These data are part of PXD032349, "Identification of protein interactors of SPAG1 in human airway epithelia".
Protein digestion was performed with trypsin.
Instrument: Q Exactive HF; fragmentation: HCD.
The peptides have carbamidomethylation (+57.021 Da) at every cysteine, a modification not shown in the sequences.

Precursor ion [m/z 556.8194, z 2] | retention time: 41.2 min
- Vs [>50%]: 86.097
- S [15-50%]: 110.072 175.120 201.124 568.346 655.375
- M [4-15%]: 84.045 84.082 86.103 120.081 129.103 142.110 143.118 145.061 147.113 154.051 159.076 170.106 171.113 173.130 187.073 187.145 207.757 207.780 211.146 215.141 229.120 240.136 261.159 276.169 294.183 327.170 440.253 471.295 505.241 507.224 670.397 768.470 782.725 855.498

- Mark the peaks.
  y1 at 147.113 | y2 at 261.159 | y4 at 471.295 | y5 at 568.346 | y6 at 655.375 | y7 at 768.470 | y8 at 855.498 | b2 at 145.061 | y1-H2O at 129.103 | y5-NH3^2 at 276.169 | b3-H2O at 240.136 | b4-H2O at 327.170 | b5-H2O at 440.253 | internal SL-CO at 173.130 | internal SL at 201.124 | internal PL at 211.146 | imm K-NH3 at 84.082 | imm L/I at 86.097

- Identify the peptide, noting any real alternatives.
  1. GSLSLSPPLNK - 0.99